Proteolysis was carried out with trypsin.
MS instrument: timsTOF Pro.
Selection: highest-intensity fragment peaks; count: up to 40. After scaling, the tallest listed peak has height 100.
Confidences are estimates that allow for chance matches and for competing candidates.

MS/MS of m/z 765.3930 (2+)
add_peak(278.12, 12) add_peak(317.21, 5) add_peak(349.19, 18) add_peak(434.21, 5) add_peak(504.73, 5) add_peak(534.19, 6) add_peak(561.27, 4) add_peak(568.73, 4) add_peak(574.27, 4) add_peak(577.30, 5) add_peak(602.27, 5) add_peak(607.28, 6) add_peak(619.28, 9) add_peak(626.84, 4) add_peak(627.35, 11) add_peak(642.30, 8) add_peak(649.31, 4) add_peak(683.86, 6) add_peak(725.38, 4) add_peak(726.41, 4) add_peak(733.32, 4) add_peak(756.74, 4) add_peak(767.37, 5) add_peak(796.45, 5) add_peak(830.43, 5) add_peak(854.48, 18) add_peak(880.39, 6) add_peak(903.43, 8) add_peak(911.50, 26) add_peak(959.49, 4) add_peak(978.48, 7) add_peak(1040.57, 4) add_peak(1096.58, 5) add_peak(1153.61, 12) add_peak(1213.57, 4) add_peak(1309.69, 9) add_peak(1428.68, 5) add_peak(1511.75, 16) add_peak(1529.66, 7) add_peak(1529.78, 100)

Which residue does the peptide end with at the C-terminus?
Lysine, symbol K.

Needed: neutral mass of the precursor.
The calculation (m/z − 1.00728) × 2 returns 1528.771 Da.

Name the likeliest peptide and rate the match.
- YGGVGGQGGAVYFVAK [99%]

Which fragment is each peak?
b3+: 278.12
y3+: 317.21
b5+: 434.21
y12++: 577.30
b7-NH3+: 602.27
b7+: 619.28
y13++: 626.84
y5+: 627.35
y15++: 683.86
y6+: 726.41
b9+: 733.32
y8+: 854.48
b11+: 903.43
y9+: 911.50
y11+: 1096.58
y12+: 1153.61
b13+: 1213.57
y14+: 1309.69
precursor+: 1529.78

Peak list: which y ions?
y3, y5, y6, y8, y9, y11, y12, y13, y14 and y15.

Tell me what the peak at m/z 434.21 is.
m/z 434.21 is b5+: the first 5 residues (YGGVG), charge 1+.